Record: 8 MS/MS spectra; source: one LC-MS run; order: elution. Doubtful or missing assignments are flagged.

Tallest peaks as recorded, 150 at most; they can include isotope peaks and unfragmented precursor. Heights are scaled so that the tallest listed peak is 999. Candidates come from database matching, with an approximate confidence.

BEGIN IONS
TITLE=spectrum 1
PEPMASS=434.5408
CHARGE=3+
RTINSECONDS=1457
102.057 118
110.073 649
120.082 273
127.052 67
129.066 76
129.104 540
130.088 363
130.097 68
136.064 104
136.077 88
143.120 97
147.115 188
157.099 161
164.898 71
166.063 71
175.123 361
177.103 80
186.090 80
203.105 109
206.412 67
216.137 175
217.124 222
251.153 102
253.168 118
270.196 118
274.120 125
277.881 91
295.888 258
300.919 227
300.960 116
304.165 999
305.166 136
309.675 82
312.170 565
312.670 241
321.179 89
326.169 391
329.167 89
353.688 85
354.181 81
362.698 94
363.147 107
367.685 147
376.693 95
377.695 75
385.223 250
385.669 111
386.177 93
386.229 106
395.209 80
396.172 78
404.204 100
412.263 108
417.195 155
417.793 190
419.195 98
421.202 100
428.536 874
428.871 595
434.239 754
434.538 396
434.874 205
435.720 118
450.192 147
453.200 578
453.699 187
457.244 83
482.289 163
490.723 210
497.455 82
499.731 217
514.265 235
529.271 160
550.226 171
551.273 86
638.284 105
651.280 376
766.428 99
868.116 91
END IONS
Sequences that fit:
1) LRN(deam)EHTMDER | high, 99%
Fragment assignments: 102.06 E immonium; 110.07 H immonium; 175.12 y1; 253.17 b2-NH3; 270.20 b2; 304.17 y2; 305.17 y2 M+1; 326.17 b5^2+; 367.69 b6-H2O^2+; 376.69 b6^2+; 385.22 b3; 385.67 y6-H2O^2+; 386.23 b3 M+1; 419.20 y3; 428.54 p-H2O^3+; 428.87 p-H2O^3+ M+1; 434.54 p^3+; 434.87 p^3+ M+1; 450.19 y7-H2O^2+; 490.72 b8-H2O^2+; 499.73 b8^2+; 514.27 b4; 550.23 y4; 651.28 y5

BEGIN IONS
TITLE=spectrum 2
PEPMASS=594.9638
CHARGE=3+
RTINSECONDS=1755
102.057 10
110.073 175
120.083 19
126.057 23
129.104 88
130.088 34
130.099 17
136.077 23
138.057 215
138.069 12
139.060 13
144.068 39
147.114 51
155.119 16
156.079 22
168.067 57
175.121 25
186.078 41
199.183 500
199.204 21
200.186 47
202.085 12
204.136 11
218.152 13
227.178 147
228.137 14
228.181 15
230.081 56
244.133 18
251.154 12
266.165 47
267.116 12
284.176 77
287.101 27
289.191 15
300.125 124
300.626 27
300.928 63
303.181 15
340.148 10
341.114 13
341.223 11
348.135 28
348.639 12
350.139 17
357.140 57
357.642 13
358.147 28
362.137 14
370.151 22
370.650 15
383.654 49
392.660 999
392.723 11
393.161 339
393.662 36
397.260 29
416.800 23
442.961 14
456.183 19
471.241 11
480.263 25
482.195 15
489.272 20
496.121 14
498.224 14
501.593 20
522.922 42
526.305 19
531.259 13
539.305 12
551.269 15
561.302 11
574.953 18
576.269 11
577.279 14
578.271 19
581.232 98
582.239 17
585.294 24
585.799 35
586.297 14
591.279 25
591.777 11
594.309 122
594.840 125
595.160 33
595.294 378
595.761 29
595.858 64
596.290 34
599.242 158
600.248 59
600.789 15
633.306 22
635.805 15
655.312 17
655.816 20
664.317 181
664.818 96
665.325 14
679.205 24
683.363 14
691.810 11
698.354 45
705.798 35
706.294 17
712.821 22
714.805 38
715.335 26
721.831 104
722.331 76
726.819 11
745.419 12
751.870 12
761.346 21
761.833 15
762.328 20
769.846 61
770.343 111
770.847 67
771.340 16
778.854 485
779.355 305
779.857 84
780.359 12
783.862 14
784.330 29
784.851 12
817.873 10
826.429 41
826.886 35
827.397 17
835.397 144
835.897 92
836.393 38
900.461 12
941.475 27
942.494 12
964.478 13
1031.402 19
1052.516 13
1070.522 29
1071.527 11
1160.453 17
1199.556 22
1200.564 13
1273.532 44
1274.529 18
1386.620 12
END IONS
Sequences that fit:
1) LLNN(deam)GAEEDKGDEIHK | high, 98%
Fragment assignments: 102.06 E immonium; 110.07 H immonium; 129.10 y1-H2O; 130.09 y1-NH3; 147.11 y1; 199.18 a2; 200.19 a2 M+1; 202.09 internal NN(deam)-CO; 227.18 b2; 228.14 internal LN; 228.18 b2 M+1; 230.08 internal NN(deam); 244.13 internal DK; 251.15 internal IH; 266.17 y2-H2O; 284.18 y2; 287.10 internal NN(deam)G; 341.22 b3; 397.26 y3; 471.24 y8^2+; 526.31 y4; 591.28 y10-H2O^2+; 591.78 y10-H2O^2+ M+1; 635.81 y11^2+; 655.31 y12-H2O^2+; 655.82 y12-H2O^2+ M+1; 664.32 y12^2+; 664.82 y12^2+ M+1; 665.33 y12^2+ M+2; 698.35 y6; 712.82 y13-H2O^2+; 721.83 y13^2+; 722.33 y13^2+ M+1; 769.85 y14-H2O^2+; 770.34 y14-NH3^2+; 770.85 y14-NH3^2+ M+1; 778.85 y14^2+; 779.36 y14^2+ M+1; 779.86 y14^2+ M+2; 780.36 y14^2+ M+3; 826.89 y15-NH3^2+; 835.40 y15^2+; 835.90 y15^2+ M+1; 836.39 y15^2+ M+2; 941.48 y8; 1052.52 y9-H2O; 1070.52 y9; 1071.53 y9 M+1; 1199.56 y10; 1200.56 y10 M+1; 1386.62 b13

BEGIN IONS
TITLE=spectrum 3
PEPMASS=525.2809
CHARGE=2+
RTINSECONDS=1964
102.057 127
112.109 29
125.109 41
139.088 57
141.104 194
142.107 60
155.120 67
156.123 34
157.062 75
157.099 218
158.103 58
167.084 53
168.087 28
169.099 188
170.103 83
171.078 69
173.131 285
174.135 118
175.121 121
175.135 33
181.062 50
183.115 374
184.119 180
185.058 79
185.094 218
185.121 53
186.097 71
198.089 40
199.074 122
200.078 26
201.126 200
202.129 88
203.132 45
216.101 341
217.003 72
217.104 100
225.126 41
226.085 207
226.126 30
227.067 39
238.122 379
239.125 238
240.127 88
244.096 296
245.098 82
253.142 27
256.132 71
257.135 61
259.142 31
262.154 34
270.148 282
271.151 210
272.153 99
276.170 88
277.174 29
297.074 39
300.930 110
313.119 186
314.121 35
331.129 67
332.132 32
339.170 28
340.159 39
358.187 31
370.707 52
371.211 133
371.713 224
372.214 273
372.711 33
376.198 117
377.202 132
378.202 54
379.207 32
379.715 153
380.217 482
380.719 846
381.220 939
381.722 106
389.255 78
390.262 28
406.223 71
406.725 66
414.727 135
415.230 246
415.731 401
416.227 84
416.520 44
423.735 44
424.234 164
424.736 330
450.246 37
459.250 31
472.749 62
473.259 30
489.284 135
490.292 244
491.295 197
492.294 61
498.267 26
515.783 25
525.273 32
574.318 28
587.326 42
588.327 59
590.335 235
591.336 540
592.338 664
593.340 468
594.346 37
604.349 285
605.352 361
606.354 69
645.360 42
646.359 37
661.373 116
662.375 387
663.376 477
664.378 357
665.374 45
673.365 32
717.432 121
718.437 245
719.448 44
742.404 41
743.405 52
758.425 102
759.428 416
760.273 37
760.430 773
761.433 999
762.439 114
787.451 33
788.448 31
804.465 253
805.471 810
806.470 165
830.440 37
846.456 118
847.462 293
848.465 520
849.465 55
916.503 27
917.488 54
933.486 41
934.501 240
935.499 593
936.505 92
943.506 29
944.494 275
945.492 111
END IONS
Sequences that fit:
1) NESINTITR selected as M+2 | fairly high, 90%
Fragment assignments: 102.06 E immonium; 175.12 y1; 216.10 a2; 217.10 a2 M+1; 226.09 b2-H2O; 227.07 b2-NH3; 244.10 b2; 245.10 b2 M+1; 259.14 y2-NH3; 276.17 y2; 277.17 y2 M+1; 313.12 b3-H2O; 314.12 b3-H2O M+1; 331.13 b3; 332.13 b3 M+1; 389.26 y3; 390.26 y3 M+1; 587.33 y5-NH3; 588.33 y5-NH3 M+1; 604.35 y5; 605.35 y5 M+1; 606.35 y5 M+2; 717.43 y6; 718.44 y6 M+1; 804.47 y7; 805.47 y7 M+1; 806.47 y7 M+2

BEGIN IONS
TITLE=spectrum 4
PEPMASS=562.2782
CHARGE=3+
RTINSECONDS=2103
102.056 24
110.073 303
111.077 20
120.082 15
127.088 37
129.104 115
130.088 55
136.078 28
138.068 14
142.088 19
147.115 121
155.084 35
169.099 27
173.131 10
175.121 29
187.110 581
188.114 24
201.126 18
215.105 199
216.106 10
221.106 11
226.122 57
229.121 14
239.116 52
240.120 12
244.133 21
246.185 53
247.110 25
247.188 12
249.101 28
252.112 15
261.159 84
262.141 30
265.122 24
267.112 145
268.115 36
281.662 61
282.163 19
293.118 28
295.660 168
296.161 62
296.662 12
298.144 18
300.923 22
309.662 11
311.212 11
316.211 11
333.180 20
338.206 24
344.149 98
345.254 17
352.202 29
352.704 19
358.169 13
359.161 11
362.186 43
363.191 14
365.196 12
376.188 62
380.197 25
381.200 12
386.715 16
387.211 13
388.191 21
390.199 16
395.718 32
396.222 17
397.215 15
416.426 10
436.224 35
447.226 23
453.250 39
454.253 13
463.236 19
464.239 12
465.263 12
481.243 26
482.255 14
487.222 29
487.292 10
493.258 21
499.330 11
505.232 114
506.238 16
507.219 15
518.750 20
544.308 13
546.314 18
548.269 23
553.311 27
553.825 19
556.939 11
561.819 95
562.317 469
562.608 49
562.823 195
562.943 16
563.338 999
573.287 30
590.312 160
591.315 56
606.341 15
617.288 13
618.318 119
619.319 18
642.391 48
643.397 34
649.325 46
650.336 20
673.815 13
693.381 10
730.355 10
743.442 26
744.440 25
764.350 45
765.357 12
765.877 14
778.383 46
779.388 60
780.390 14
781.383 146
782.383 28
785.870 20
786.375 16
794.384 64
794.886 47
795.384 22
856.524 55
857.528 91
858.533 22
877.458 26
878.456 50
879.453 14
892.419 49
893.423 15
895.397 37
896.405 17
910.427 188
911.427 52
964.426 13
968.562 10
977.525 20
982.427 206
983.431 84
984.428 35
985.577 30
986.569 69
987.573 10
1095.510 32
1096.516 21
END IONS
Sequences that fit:
1) PGAINHISMDTTNADK | high, 99%
Fragment assignments: 110.07 H immonium; 111.08 H immonium M+1; 127.09 a2; 129.10 y1-H2O; 130.09 y1-NH3; 147.12 y1; 155.08 b2; 226.12 b3; 244.13 y2-H2O; 262.14 y2; 295.66 b6^2+; 296.16 b6^2+ M+1; 296.66 b6^2+ M+2; 333.18 y3; 352.20 b7^2+; 352.70 b7^2+ M+1; 365.20 internal INH; 386.72 b8-H2O^2+; 395.72 b8^2+; 396.22 b8^2+ M+1; 436.22 b5-NH3; 447.23 y4; 453.25 b5; 454.25 b5 M+1; 518.75 b10^2+; 548.27 y5; 562.32 a6; 573.29 b6-NH3; 590.31 b6; 591.32 b6 M+1; 649.33 y6; 673.82 y12^2+; 730.36 y13^2+; 764.35 y7; 765.36 y7 M+1; 765.88 y14^2+; 785.87 y15-NH3^2+; 786.38 y15-NH3^2+ M+1; 794.38 y15^2+; 794.89 y15^2+ M+1; 795.38 y15^2+ M+2; 895.40 y8; 896.41 y8 M+1; 964.43 y9-H2O; 982.43 y9; 983.43 y9 M+1; 984.43 y9 M+2; 1095.51 y10; 1096.52 y10 M+1

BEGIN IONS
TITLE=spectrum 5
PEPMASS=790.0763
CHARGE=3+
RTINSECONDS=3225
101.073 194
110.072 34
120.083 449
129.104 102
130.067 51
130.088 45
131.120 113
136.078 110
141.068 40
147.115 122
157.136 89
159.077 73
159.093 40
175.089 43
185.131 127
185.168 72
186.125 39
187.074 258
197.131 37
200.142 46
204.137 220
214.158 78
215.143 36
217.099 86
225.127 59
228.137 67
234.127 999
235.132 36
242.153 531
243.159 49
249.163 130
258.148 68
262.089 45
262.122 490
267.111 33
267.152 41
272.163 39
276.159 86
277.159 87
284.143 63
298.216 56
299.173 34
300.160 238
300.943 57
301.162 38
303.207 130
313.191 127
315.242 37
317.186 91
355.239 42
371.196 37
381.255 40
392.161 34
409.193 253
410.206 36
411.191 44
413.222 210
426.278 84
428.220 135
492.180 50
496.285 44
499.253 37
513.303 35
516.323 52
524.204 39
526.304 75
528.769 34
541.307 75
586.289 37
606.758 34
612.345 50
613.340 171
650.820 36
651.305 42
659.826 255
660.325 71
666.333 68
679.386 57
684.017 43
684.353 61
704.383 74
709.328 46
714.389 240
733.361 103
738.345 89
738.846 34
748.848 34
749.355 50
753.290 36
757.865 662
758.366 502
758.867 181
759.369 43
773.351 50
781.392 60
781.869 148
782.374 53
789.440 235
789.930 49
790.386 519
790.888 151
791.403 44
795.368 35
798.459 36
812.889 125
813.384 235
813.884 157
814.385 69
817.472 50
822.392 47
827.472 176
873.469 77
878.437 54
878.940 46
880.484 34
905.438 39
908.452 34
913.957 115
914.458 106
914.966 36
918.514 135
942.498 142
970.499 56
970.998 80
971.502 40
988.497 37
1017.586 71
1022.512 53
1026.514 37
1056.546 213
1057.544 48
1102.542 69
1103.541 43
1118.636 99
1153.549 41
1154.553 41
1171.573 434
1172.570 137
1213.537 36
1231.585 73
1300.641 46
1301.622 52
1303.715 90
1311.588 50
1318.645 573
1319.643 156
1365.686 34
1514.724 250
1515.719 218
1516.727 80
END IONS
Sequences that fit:
1) GELQIALQPWENDGHYNVVGK selected as M+1 | high, 99%
Fragment assignments: 101.07 Q immonium; 110.07 H immonium; 129.10 y1-H2O; 130.09 y1-NH3; 136.08 Y immonium; 147.12 y1; 159.08 a2; 159.09 W immonium; 186.13 y2-H2O; 187.07 b2; 204.14 y2; 272.16 a3; 298.22 internal IAL; 300.16 b3; 301.16 b3 M+1; 303.21 y3; 313.19 internal QIA; 355.24 internal LQI; 371.20 internal ELQ; 410.21 b4-H2O; 411.19 b4-NH3; 426.28 internal LQIA; 428.22 b4; 516.32 y5; 541.31 b5; 612.35 b6; 679.39 y6; 749.36 y13-NH3^2+; 757.87 y13^2+; 758.37 y13^2+ M+1; 758.87 y13^2+ M+2; 759.37 y13^2+ M+3; 812.89 y14-H2O^2+; 813.38 y14-NH3^2+; 813.88 y14-NH3^2+ M+1; 814.39 y14-NH3^2+ M+2; 873.47 y8; 878.44 y15^2+; 878.94 y15^2+ M+1; 905.44 y16-NH3^2+; 913.96 y16^2+; 914.46 y16^2+ M+1; 914.97 y16^2+ M+2; 970.50 y17^2+; 971.00 y17^2+ M+1; 971.50 y17^2+ M+2; 988.50 y9; 1102.54 y10; 1103.54 y10 M+1; 1231.59 y11; 1514.72 y13; 1515.72 y13 M+1; 1516.73 y13 M+2

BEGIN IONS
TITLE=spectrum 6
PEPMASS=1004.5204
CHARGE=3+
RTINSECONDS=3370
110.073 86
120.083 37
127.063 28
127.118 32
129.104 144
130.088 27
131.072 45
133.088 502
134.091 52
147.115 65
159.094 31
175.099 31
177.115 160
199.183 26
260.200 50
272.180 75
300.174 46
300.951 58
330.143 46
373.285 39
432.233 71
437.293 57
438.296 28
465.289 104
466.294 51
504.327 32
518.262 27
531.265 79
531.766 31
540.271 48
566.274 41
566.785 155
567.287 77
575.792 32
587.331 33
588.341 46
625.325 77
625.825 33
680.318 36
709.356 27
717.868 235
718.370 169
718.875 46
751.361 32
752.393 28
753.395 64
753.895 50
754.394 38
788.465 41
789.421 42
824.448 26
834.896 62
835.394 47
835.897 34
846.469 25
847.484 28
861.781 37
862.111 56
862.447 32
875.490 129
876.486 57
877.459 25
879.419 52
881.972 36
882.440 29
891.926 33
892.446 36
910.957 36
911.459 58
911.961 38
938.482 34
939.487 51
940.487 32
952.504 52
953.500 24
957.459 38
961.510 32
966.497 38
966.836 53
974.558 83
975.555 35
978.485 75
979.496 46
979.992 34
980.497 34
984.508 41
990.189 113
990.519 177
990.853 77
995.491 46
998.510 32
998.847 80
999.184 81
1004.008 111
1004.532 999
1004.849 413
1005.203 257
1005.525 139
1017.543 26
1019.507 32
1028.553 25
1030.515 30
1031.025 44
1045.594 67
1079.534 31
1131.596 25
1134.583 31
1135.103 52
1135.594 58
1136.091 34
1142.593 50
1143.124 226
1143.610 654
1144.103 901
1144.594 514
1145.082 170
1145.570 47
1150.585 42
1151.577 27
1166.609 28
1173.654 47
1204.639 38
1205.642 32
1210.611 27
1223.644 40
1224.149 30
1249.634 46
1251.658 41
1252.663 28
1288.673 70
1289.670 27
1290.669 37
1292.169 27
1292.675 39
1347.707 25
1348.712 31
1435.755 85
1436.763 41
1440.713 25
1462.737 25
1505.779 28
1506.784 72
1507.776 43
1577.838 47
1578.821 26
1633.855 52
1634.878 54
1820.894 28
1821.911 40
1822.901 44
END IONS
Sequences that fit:
1) (carb)-ATGGVHNAQVTAVNAAAFDQAVSSLRPMGK | low, 50%
Fragment assignments: 110.07 H immonium; 120.08 F immonium; 129.10 y1-H2O; 130.09 y1-NH3; 147.12 y1; 330.14 b4; 432.23 y4; 531.27 b11-H2O^2+; 531.77 b11-H2O^2+ M+1; 540.27 b11^2+; 566.27 b6; 566.79 b12-H2O^2+; 567.29 b12-H2O^2+ M+1; 575.79 b12^2+; 587.33 y11^2+; 588.34 y5; 625.33 b13^2+; 625.83 b13^2+ M+1; 680.32 b7; 709.36 b15-NH3^2+; 717.87 b15^2+; 718.37 b15^2+ M+1; 718.88 b15^2+ M+2; 751.36 b8; 753.40 b16^2+; 753.90 b16^2+ M+1; 754.39 b16^2+ M+2; 788.47 y7; 789.42 y15^2+; 875.49 y8; 876.49 y8 M+1; 879.42 b9; 881.97 y17^2+; 910.96 b19-H2O^2+; 911.46 b19-H2O^2+ M+1; 911.96 b19-H2O^2+ M+2; 974.56 y9; 975.56 y9 M+1; 978.49 b10; 979.50 b10 M+1; 980.50 b10 M+2; 998.51 p-H2O^3+; 998.85 p-NH3^3+; 999.18 p-NH3^3+ M+1; 1017.54 y20^2+; 1019.51 b21^2+; 1045.59 y10; 1079.53 b11; 1150.59 b12; 1166.61 y23^2+; 1173.65 y11; 1223.64 y24^2+; 1224.15 y24^2+ M+1; 1249.63 b13; 1288.67 y12; 1289.67 y12 M+1; 1290.67 b26^2+; 1292.17 y25^2+; 1292.68 y25^2+ M+1; 1435.76 y13; 1436.76 y13 M+1; 1505.78 b16; 1506.78 y14; 1507.78 y14 M+1; 1577.84 y15; 1820.89 b19-H2O; 1821.91 b19-H2O M+1; 1822.90 b19-H2O M+2

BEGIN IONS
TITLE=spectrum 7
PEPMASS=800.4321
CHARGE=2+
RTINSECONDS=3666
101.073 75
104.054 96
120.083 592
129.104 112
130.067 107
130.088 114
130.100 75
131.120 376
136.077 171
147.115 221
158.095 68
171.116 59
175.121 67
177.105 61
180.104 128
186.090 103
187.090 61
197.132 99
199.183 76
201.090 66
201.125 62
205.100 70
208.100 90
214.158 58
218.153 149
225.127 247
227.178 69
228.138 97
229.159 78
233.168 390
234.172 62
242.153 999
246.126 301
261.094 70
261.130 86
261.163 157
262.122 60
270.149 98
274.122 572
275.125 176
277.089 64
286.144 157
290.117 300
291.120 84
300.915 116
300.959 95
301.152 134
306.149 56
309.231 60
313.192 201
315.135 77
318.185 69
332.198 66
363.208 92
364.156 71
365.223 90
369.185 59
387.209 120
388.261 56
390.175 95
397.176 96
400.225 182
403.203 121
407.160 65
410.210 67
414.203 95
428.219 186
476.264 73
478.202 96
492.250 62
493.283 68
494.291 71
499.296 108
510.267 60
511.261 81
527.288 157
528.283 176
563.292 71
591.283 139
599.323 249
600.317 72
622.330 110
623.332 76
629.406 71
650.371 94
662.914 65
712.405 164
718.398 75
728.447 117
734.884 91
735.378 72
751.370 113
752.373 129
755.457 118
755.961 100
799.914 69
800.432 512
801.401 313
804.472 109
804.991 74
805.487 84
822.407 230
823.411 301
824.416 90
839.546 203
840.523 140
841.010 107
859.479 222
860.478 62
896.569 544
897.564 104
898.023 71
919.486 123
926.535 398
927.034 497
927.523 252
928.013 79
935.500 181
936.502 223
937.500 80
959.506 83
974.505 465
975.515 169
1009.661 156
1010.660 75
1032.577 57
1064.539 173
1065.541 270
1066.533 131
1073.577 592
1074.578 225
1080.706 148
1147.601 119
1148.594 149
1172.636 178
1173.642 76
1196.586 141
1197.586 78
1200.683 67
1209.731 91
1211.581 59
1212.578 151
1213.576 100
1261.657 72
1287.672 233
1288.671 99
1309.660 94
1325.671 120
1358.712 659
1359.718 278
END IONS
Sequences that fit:
1) LQADVVDFLAQVN(-nh3)GK | medium, 70%
Fragment assignments: 101.07 Q immonium; 120.08 F immonium; 129.10 y1-H2O; 130.09 y1-NH3; 147.12 y1; 214.16 a2; 225.13 b2-NH3; 242.15 b2; 286.14 internal ADV; 301.15 y3; 313.19 b3; 315.14 internal QAD; 332.20 internal FLA; 400.23 y4; 410.21 b4-H2O; 414.20 internal QADV; 428.22 b4; 499.30 a5; 510.27 b5-NH3; 511.26 y5-NH3; 527.29 b5; 528.28 y5; 599.32 y6; 712.41 y7; 734.88 y14-H2O^2+; 800.43 p^2+; 859.48 y8; 860.48 y8 M+1; 974.51 y9; 975.52 y9 M+1; 1073.58 y10; 1074.58 y10 M+1; 1172.64 y11; 1173.64 y11 M+1; 1287.67 y12; 1288.67 y12 M+1; 1358.71 y13; 1359.72 y13 M+1

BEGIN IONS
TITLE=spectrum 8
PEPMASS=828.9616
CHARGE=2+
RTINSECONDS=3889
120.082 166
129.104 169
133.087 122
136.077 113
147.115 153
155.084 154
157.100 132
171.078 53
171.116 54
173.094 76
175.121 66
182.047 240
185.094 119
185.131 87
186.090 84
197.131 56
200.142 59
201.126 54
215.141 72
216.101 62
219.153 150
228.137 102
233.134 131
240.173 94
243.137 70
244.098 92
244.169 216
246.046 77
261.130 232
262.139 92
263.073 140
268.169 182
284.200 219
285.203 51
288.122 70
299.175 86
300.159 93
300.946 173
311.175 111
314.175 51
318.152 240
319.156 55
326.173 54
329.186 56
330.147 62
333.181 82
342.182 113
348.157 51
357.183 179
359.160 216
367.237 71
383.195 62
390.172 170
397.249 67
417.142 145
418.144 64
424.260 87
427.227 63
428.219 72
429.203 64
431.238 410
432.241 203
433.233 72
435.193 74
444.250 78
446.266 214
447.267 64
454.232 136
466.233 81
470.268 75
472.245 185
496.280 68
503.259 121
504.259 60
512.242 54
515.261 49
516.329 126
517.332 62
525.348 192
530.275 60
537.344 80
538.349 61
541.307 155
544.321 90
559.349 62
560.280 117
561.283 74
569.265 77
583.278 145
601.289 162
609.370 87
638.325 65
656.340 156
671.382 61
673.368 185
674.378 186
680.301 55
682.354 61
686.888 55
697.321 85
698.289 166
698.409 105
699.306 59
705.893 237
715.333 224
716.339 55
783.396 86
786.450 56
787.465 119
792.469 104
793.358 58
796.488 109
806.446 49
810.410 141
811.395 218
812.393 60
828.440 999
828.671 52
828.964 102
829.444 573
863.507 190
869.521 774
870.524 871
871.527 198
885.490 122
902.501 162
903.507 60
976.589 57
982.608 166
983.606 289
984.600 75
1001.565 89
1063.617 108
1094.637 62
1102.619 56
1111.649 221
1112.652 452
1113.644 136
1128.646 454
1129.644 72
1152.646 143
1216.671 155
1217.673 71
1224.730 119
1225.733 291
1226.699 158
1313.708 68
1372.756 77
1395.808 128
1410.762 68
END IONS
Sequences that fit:
1) (carb)-IGQVNTVDIADVLTR | low, 40%
2) FVPSYSIASFVQAIK | very low, 20%
Fragment assignments (top candidate): 129.10 a1; 157.10 b1; 175.12 y1; 342.18 b3; 638.33 b6-H2O; 656.34 b6; 674.38 y6; 787.47 y7; 885.49 y8-NH3; 902.50 y8; 903.51 y8 M+1; 1001.57 y9; 1102.62 y10; 1216.67 y11; 1217.67 y11 M+1

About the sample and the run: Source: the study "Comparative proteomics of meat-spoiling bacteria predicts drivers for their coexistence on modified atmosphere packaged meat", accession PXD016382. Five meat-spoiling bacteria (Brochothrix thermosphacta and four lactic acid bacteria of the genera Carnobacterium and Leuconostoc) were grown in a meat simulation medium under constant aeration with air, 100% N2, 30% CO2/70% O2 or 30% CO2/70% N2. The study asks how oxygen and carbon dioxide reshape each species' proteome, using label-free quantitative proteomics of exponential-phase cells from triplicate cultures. Experimental condition: material: bacterial cells; medium: meat simulation medium; time: exponential growth phase. Cleaved with trypsin. The spectra come from Q Exactive HF-X, and fragmentation was by HCD.